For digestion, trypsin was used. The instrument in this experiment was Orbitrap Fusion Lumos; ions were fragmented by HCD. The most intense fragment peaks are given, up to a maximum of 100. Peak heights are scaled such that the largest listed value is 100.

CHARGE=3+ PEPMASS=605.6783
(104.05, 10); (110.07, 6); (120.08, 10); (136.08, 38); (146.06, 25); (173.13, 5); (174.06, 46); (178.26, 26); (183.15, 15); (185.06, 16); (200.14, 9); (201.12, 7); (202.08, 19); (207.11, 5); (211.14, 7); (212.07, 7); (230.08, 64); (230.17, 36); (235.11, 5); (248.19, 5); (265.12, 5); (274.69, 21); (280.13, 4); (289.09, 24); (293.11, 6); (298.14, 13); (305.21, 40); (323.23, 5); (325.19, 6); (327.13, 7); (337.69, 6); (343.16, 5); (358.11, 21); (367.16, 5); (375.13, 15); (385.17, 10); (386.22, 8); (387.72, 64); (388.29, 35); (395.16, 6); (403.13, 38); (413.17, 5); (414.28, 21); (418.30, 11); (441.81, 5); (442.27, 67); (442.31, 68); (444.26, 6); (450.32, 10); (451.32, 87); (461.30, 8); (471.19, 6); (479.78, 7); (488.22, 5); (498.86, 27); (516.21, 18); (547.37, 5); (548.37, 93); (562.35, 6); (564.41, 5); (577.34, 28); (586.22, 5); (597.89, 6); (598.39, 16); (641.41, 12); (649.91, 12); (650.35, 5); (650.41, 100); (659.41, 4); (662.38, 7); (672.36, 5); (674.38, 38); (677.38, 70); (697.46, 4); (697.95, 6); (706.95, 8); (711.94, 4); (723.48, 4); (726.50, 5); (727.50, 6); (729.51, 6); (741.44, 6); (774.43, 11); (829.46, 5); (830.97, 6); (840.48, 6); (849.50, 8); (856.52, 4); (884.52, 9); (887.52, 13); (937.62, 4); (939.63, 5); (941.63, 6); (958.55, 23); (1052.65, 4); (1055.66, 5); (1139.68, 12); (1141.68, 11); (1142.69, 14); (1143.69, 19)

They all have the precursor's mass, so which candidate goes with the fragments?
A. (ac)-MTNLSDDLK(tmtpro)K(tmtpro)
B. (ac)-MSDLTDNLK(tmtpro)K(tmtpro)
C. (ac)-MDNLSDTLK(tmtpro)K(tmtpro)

The answer is C. Counting the matched b and y ions gives 4 for A, 4 for B and 9 for C.

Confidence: very high, 99%
Peak labels: y1 = 451.32 | y2++ = 442.31 | y3++ = 498.86 | y6++ = 650.41 | y7++ = 706.95 | b1 = 174.06 | b2 = 289.09 | b3 = 403.13 | b4 = 516.21 | y5-H2O++ = 597.89 | y6-H2O++ = 641.41 | y7-H2O++ = 697.95 | b5-NH3 = 586.22 | a1 = 146.06 | a3 = 375.13 | a4 = 488.22 | int(DNL) = 343.16 | imm. M = 104.05 | whole tag = 305.21